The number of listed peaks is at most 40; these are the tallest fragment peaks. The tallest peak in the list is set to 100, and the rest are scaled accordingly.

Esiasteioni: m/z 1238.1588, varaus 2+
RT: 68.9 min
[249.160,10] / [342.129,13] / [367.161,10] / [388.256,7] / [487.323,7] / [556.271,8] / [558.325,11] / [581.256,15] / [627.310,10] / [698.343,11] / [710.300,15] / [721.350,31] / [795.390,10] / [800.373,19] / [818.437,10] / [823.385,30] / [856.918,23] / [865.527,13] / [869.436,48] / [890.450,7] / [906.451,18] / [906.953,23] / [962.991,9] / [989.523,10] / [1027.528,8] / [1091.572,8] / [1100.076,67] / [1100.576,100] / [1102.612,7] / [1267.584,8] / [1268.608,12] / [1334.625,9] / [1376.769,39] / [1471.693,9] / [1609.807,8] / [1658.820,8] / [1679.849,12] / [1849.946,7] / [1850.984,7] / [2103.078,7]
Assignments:
249.160	a2
367.161	internal-PPGD
388.256	y3
487.323	y4
581.256	internal-PPGDVD
865.527	y7
1091.572	y19-NH3 2+
1100.076	y19 2+
1100.576	y19 2+ iso1
1376.769	y11
ID: LYPPGDVDEIPEWVHQLVIQK [90%]
Modifications: none; Molecular formula: C116H175N27O33; Calculated monoisotopic mass: 2474.2846 Da; Error: +7.5 ppm; Matched intensity: 40%; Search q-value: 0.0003; Protein match: RNA demethylase ALKBH5 (ALKBH5, Q6P6C2); Position in protein: 155-175

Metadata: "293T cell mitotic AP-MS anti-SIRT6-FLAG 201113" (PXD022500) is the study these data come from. The sample was prepared from Homo sapiens. Digestion was done with trypsin. Which instrument and fragmentation? Q Exactive HF and HCD.